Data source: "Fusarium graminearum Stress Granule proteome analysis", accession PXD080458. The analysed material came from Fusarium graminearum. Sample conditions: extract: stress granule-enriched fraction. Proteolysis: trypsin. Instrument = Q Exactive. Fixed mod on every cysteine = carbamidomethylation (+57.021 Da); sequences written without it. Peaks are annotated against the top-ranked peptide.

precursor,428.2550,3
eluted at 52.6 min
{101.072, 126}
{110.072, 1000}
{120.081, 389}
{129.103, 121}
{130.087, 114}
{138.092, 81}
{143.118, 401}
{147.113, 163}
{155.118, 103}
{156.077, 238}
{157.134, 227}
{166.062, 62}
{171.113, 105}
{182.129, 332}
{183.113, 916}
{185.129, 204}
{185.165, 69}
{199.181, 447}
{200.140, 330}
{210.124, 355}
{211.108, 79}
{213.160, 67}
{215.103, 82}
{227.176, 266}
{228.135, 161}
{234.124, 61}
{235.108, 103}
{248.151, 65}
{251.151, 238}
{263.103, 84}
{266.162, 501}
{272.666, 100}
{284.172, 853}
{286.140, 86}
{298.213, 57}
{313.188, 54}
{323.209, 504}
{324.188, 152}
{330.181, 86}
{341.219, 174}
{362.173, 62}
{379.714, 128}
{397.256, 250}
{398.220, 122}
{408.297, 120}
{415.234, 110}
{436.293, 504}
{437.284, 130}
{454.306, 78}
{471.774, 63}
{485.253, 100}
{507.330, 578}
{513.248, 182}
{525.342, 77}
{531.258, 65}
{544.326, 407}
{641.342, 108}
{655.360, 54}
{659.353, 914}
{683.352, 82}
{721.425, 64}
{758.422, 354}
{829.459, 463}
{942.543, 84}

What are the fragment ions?
101.072 (a1), 110.072 (immonium H), 120.081 (immonium F), 129.103 (y1-H2O), 130.087 (y1-NH3), 143.118 (internal AV-CO), 147.113 (y1), 157.134 (internal LA-CO), 171.113 (internal AV), 185.129 (internal LA), 185.165 (internal VL-CO), 199.181 (internal LL-CO), 200.140 (a2), 210.124 (b2-H2O), 211.108 (b2-NH3), 213.160 (internal VL), 215.103 (internal VD), 227.176 (internal LL), 228.135 (b2), 235.108 (internal DF-CO), 251.151 (internal LH), 263.103 (internal DF), 266.162 (y2-H2O), 272.666 (y4 2+), 284.172 (y2), 286.140 (internal AVD), 298.213 (internal LLA), 323.209 (b3-H2O), 330.181 (y5 2+), 341.219 (b3), 362.173 (internal VDF), 379.714 (y6 2+), 397.256 (y3), 398.220 (internal FLH), 415.234 (y7 2+), 436.293 (b4-H2O), 454.306 (b4), 471.774 (y8 2+), 507.330 (b5-H2O), 513.248 (internal DFLH), 525.342 (b5), 544.326 (y4), 641.342 (y5-H2O), 659.353 (y5), 721.425 (b7-H2O), 758.422 (y6), 829.459 (y7), 942.543 (y8)

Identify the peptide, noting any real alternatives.
QVLLAVDFLHK (99%)

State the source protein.
calcium/calmodulin-dependent protein kinase (FUG_LOCUS477335, A0A4E9EI19, Gibberella zeae), residues 125 to 135.

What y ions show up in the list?
y1, y2, y3, y4, y5, y6, y7 and y8.